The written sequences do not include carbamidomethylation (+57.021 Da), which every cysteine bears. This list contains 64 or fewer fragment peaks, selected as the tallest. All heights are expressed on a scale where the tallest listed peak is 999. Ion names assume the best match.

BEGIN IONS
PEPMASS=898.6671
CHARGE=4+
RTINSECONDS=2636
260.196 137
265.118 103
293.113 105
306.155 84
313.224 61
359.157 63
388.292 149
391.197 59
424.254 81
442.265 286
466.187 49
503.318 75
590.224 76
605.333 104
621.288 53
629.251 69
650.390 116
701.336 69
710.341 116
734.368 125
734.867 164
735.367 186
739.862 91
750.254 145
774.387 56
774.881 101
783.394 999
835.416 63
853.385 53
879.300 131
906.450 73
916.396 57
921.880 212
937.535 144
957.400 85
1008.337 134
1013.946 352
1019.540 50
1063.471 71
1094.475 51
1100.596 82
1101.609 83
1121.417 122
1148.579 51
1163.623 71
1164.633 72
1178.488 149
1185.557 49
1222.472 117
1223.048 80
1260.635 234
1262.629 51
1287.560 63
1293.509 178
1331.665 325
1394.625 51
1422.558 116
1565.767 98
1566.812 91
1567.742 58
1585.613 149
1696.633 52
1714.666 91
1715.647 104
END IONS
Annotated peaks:
| m/z | ion |
|---|---|
| 260.196 | y2 +LK |
| 388.292 | y3 +K |
| 503.318 | y4 +D |
| 650.390 | y5 +F |
| 937.535 | y8 +STV |
| 1100.596 | y9 +Y |
| 1260.635 | y10 +C |
| 1331.665 | y11 +A |
| 734.867 | y12++ +H |
| 1565.767 | y13 +P |
| 783.394 | y13++ |
| 313.224 | b3 +LAK |
| 442.265 | b4 +E |
| 605.333 | b5 +Y |
| 734.368 | b6 +E |
| 906.450 | b8 +AT |
| 1019.540 | b9 +L |
| 1148.579 | b10 +E |
| 1013.946 | b17++ |
| 774.387 | y13-H2O++ |
| 774.881 | y13-NH3++ |
| 424.254 | b4-H2O |
| 265.118 | internal EY-CO |
| 293.113 | internal EY |
| 306.155 | internal PHA |
| 359.157 | internal KDD |
| 391.197 | internal FDK |
| 466.187 | internal PHAC |
| 629.251 | internal PHACY |
| 735.367 | y12++ M+1 |
| 1101.609 | y9 M+1 |
Top candidate: LAKEYEATLEECCAKDDPHACYSTVFDKLK [0.99]
Monoisotopic mass: 3590.6368 Da | Precursor mass error: +0.7 ppm | Explained intensity: 60% | Cleavages seen: 17 of 29 | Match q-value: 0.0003 | Protein: Albumin (ALB, P02769) | Residues: 372-401 | Precursor neutral mass: 3590.639 Da | Order not shown by the fragments: L1-K3, A7-T8, E11-D17, S23-V25, L29-K30

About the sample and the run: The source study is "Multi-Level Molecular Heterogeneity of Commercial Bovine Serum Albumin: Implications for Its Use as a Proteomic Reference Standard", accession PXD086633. Sampled organism(s): Bos taurus. Proteins were proteolysed with trypsin. Acquired on Q Exactive with HCD.